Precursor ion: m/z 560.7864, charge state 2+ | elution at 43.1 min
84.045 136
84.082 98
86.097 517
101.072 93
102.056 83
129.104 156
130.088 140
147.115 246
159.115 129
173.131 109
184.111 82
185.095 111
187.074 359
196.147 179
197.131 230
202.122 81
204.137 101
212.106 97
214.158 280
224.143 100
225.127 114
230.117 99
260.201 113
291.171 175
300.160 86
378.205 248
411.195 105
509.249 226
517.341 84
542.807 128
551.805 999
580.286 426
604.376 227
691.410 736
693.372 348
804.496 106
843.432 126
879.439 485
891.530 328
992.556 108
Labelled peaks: [(147.115, "y1 +K"), (204.137, "y2 +G"), (291.171, "y3 +S"), (378.205, "y4 +S"), (509.249, "y5 +M"), (580.286, "y6 +A"), (693.372, "y7 +L"), (879.439, "y9 +GE"), (129.104, "y1-H2O"), (130.088, "y1-NH3"), (224.143, "b2-H2O"), (225.127, "b2-NH3"), (411.195, "b4-NH3"), (101.072, "a1"), (214.158, "a2"), (187.074, "int(GE)"), (300.160, "int(LGE)"), (84.045, "immonium E-H2O"), (84.082, "immonium K-NH3"), (86.097, "immonium L/I"), (102.056, "immonium E")]
Possible sequences:
  QLGELAMSSGK, probability 99%
Modifications: none
Precursor mass error: -1.0 ppm
Explained intensity: 53%
Observed mass: 1119.558 Da
Stretches of unproven order: Q1-L2, G3-E4
Probably co-isolated: QTSLSSGSLIK, charge 2, m/z 560.81; its peaks: b2 230.117, y2 260.201, y5 517.341, y6 604.376, y7 691.410, y8 804.496, y9 891.530

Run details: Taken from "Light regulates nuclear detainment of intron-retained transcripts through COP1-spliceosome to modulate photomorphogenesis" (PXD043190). The biological source of the sample is Arabidopsis thaliana. Recorded for this sample: genotype: DCS2 overexpression (YFP tag); treatment: immunoprecipitation bait DCS2 (YFP tag). Proteins were subjected to digestion with trypsin. Instrument: Orbitrap Fusion (fragmentation by HCD).